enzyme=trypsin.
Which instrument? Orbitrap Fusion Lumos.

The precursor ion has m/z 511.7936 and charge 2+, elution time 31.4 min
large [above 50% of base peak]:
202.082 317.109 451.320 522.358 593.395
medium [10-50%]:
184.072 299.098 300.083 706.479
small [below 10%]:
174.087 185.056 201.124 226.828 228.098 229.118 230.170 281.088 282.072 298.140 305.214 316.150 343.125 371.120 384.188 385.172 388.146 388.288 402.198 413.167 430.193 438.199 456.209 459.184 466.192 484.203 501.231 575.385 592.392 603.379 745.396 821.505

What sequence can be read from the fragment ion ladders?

Precursor m/z 511.7936 at 2+ works out to 1021.573 Da neutral mass.

y ladder as read from the C-terminus, with water plus a proton (19.018) as the base:
y1 451.320: +432.302 = K(+304.21)
y2 522.358: +71.038 = A
y3 593.395: +71.037 = A
y4 706.479: +113.084 = L/I
y5 821.505: +115.026 = D
Going from the last y ion to the whole peptide (MH+): 201.07 = a gap that could be N + S

Stepping through the b ions from the N-terminus, beginning from a proton (1.007):
b2 202.082: +201.075 = a gap that could be N + S
b3 317.109: +115.027 = D
b4 430.193: +113.084 = L/I
b5 501.231: +71.038 = A
MH+ minus water minus the last b ion: 503.34 = a gap that could be A + K(+304.21)

These singly charged ions give only part of the sequence: [201.075 Da]DLAAK(+304.21). L is written for L/I.

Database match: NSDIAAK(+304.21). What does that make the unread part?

NS weighs 201.075, for the gap of 201.075.
Total: 1021.573 Da calculated, 1021.573 Da from the precursor.

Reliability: 0.99
Peak identities: 174.087 a2; 184.072 b2-H2O; 185.056 b2-NH3; 201.124 internal-DI-CO; 202.082 b2; 229.118 internal-DI; 298.140 internal-SDI-H2O; 299.098 b3-H2O; 300.083 b3-NH3; 305.214 intact tag; 316.150 internal-SDI; 317.109 b3; 402.198 a4; 413.167 b4-NH3; 430.193 b4; 451.320 y1; 484.203 b5-NH3; 501.231 b5; 522.358 y2; 575.385 y3-H2O; 593.395 y3; 706.479 y4; 821.505 y5